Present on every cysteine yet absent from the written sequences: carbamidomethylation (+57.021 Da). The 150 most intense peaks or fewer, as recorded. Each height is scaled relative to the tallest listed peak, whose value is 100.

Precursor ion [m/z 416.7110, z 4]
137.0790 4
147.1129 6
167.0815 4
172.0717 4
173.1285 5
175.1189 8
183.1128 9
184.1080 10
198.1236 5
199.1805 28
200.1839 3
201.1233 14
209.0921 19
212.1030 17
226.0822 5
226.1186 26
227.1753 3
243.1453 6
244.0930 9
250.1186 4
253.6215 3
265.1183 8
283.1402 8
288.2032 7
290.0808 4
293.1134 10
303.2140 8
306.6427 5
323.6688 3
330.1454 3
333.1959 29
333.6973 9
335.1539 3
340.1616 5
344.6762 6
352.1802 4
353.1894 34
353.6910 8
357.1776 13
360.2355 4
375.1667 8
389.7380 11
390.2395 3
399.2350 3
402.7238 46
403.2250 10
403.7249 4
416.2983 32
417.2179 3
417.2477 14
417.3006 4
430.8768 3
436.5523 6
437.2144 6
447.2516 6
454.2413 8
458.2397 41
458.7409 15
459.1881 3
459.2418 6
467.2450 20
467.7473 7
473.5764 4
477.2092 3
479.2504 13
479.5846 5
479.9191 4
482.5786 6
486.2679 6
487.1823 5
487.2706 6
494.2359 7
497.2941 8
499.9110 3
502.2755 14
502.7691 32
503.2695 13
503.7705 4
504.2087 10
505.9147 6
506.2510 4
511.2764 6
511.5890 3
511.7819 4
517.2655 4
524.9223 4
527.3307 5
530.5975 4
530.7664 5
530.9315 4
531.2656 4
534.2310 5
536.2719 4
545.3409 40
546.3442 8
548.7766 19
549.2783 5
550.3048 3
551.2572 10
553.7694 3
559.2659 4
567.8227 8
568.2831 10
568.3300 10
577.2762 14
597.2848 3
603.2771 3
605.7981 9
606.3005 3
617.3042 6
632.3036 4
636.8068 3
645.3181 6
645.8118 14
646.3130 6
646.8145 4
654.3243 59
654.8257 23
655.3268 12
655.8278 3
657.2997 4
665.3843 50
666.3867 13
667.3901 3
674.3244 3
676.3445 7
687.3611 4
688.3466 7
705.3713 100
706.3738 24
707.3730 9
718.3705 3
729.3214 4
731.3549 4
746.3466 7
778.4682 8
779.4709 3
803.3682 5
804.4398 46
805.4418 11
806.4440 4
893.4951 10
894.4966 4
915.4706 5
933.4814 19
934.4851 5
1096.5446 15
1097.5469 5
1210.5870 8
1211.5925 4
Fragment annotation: 147.1129 -> y1 +K | 303.2140 -> y2 +R | 545.3409 -> y4 +EL | 705.3713 -> y5 +C | 353.1894 -> y5++ | 804.4398 -> y6 +V | 402.7238 -> y6++ | 933.4814 -> y7 +E | 467.2450 -> y7++ | 1096.5446 -> y8 +Y | 548.7766 -> y8++ | 1210.5870 -> y9 +N | 605.7981 -> y9++ | 654.3243 -> y10++ +P | 436.5523 -> y10+++ | 718.3705 -> y11++ +K | 479.2504 -> y11+++ | 517.2655 -> y12+++ +N | 536.2719 -> y13+++ +G | 454.2413 -> b5 | 568.2831 -> b6 +N | 527.3307 -> y4-H2O | 687.3611 -> y5-H2O | 688.3466 -> y5-NH3 | 344.6762 -> y5-NH3++ | 915.4706 -> y7-H2O | 458.2397 -> y7-H2O++ | 597.2848 -> y9-NH3++ | 645.3181 -> y10-H2O++ | 645.8118 -> y10-NH3++ | 340.1616 -> b4-NH3 | 437.2144 -> b5-NH3 | 551.2572 -> b6-NH3 | 172.0717 -> int GN | 184.1080 -> int PN-CO | 212.1030 -> int PN | 243.1453 -> int NK | 265.1183 -> int YE-CO | 290.0808 -> int CE | 293.1134 -> int YE | 375.1667 -> int PNY | 399.2350 -> int ELR | 504.2087 -> int PNYE | 559.2659 -> int CELR | 603.2771 -> int PNYEV | 353.6910 -> y5++ 13C | 403.2250 -> y6++ 13C | 403.7249 -> y6++ 13C2 | 458.7409 -> y7-H2O++ 13C | 459.2418 -> y7-H2O++ 13C2 | 467.7473 -> y7++ 13C | 479.5846 -> y11+++ 13C | 479.9191 -> y11+++ 13C2 | 546.3442 -> y4 13C | 549.2783 -> y8++ 13C | 606.3005 -> y9++ 13C | 646.3130 -> y10-NH3++ 13C | 646.8145 -> y10-NH3++ 13C2 | 654.8257 -> y10++ 13C | 655.3268 -> y10++ 13C2 | 655.8278 -> y10++ 13C3 | 706.3738 -> y5 13C | 707.3730 -> y5 13C2 | 805.4418 -> y6 13C | 806.4440 -> y6 13C2 | 934.4851 -> y7 13C | 1097.5469 -> y8 13C | 1211.5925 -> y9 13C
Best candidate: GGNKPNYEVCELRK, 0.99
Chemical formula: C70H114N22O23S
Precursor error: +0.1 ppm
Bond coverage: 12 of 13
Precursor neutral mass: 1662.815 Da

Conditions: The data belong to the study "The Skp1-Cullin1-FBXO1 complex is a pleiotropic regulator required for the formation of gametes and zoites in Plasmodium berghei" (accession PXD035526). Derived from Plasmodium berghei anka. The sample: strain: ANKA; extract: anti-HA co-immunoprecipitation.